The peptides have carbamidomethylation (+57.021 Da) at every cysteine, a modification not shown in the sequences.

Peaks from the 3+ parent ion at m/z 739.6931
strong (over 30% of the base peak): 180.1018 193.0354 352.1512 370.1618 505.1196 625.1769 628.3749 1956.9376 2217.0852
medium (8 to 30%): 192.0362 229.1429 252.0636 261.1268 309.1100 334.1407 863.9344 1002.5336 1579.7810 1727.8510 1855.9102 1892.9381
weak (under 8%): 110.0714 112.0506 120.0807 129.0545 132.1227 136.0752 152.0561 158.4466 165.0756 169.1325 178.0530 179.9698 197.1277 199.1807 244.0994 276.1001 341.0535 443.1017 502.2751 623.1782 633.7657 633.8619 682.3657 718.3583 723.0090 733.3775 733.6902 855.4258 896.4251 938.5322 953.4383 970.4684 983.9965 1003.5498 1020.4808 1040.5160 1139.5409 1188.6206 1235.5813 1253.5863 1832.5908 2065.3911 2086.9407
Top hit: LM[Oxidation]TEFNYNSVM[Oxidation]QVPRVEK (confidence 90%)
Elemental formula: C96H153N25O31S2; Theoretical neutral mass: 2216.0606 Da; Precursor error: -1.4 ppm; Intensity explained: 28%; Protein's organism: Escherichia coli; Measured neutral mass: 2216.057 Da; Residues the ladder does not order: L1-M2, Y7-N8, S9-V10, M11-V13, P14-K18
Labelled peaks:
628.3749	y5
1002.5336	y8 +M[Oxidation]QV
1188.6206	y10 +SV
733.3775	y12++ +YN
1579.7810	y13 +N
863.9344	y14++ +F
1855.9102	y15 +E
1956.9376	y16 +T
261.1268	b2 +LM[Oxidation]
938.5322	y8-CH4SO
855.4258	y14-NH3++
1892.9381	y16-CH4SO
970.4684	y16-NH3++
2086.9407	y17-NH3
197.1277	b2-CH4SO
718.3583	precursor-CH4SO+++
733.6902	precursor-H2O+++
334.1407	int SVM[Oxidation]
120.0807	Imm-F
136.0752	Imm-Y

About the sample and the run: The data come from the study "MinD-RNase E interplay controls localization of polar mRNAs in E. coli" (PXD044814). The sample was prepared from Escherichia coli. The sample: strain: chi1488 (minicell-producing); material: minicells (cell poles); extract: anti-GFP pull-down of MS2-GFP-bound RNA, on-bead tryptic digest. Proteins were proteolysed with trypsin. Instrument of acquisition: Q Exactive Plus. Fragment peaks have been charge-reduced to 1+ wherever their charge could be determined.